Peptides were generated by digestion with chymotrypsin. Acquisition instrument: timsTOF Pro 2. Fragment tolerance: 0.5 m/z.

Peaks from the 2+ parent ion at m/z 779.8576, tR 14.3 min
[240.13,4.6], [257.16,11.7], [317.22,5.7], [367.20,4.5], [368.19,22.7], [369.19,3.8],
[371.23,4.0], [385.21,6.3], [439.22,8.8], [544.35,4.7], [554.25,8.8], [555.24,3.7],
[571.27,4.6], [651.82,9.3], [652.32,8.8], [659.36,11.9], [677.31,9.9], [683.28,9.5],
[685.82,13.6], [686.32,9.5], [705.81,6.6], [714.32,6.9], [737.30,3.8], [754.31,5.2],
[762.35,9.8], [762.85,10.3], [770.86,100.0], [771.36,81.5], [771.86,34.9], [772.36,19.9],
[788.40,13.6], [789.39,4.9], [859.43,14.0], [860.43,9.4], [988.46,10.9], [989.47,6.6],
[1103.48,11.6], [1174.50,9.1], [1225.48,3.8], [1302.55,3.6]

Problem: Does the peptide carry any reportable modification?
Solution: The answer is no.

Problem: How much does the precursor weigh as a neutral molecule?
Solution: 1557.701 Da, calculated as (m/z − 1.00728) × 2.

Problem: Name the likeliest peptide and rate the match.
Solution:
1. QQQADEAEDRAQGL - very high

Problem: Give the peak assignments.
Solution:
317.22  y3
544.35  y5
659.36  y6
788.40  y7
859.43  y8
988.46  y9
1103.48  y10
1174.50  y11
1302.55  y12
651.82  y12²⁺
257.16  b2
385.21  b3
571.27  b5
685.82  b12²⁺
714.32  b13²⁺
371.23  y4-NH3
240.13  b2-NH3
367.20  b3-H2O
368.19  b3-NH3
439.22  b4-NH3
554.25  b5-NH3
683.28  b6-NH3
754.31  b7-NH3
1225.48  b11-NH3
770.86  precursor-H2O²⁺
369.19  b3-NH3+i
555.24  b5-NH3+i
789.39  y7+i
860.43  y8+i
989.47  y9+i

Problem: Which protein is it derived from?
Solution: Tropomyosin alpha-4 chain (TPM4, P67936), residues 18 to 31.

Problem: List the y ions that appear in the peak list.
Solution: y3, y5, y6, y7, y8, y9, y10, y11 and y12.

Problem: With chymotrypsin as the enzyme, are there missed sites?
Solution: No, none.

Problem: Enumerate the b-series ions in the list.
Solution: b2, b3, b5, b12 and b13.